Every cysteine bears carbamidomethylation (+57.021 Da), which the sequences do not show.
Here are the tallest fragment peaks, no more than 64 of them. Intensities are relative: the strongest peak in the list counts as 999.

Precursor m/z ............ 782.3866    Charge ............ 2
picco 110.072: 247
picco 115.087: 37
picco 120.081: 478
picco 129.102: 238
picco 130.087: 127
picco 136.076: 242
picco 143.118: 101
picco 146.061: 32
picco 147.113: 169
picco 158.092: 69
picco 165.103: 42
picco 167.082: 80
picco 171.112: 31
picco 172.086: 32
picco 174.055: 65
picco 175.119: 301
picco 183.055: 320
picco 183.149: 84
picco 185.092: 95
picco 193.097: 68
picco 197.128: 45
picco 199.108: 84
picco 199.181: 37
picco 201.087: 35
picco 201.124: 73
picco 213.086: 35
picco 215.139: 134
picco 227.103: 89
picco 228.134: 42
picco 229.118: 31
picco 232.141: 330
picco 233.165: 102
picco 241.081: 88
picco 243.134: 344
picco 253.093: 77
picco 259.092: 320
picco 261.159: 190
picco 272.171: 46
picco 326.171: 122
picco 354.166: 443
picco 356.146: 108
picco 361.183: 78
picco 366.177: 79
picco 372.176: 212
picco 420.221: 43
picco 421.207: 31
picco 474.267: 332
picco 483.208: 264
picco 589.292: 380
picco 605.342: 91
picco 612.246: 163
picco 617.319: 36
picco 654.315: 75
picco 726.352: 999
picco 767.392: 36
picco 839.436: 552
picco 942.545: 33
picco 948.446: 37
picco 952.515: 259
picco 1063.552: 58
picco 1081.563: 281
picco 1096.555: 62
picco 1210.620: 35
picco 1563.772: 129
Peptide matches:
* (pyro)-QELEELLHDLEGR: 0.99
Mods: cyclisation to pyroglutamate on the N-terminus
Chemical formula: C67H106N18O25
Precursor error: +0.6 ppm
Intensity explained: 65%
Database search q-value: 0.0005
Observed mass: 1562.759 Da
Order taken from the database: Q1-E2
Labelled peaks:
110.07 immonium H
158.09 y1-NH3
175.12 y1
201.12 DL-CO internal
213.09 a2
215.14 EL-CO internal
229.12 DL internal
232.14 y2
241.08 b2
243.13 EL internal
253.09 HD internal
259.09 EE internal
326.17 a3
354.17 b3
361.18 y3
366.18 LHD internal
372.18 ELE internal
420.22 y7++
474.27 y4
483.21 b4
589.29 y5
612.25 b5
726.35 y6
839.44 y7
952.52 y8
1063.55 y9-H2O
1081.56 y9
1210.62 y10
1563.77 precursor

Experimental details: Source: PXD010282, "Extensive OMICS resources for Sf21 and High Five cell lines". The study covers Spodoptera frugiperda and Trichoplusia ni. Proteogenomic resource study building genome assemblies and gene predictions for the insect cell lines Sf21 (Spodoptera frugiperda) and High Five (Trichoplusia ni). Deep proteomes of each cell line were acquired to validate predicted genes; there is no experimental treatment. Sample conditions: strain: Sf21; material: cells; extract: tryptic peptides, high pH reversed-phase prefractionated; method: MaxQuant Andromeda peak list, HCD FTMS. Cleavage enzyme: trypsin. Fragment peaks have been charge-reduced to 1+ wherever their charge could be determined.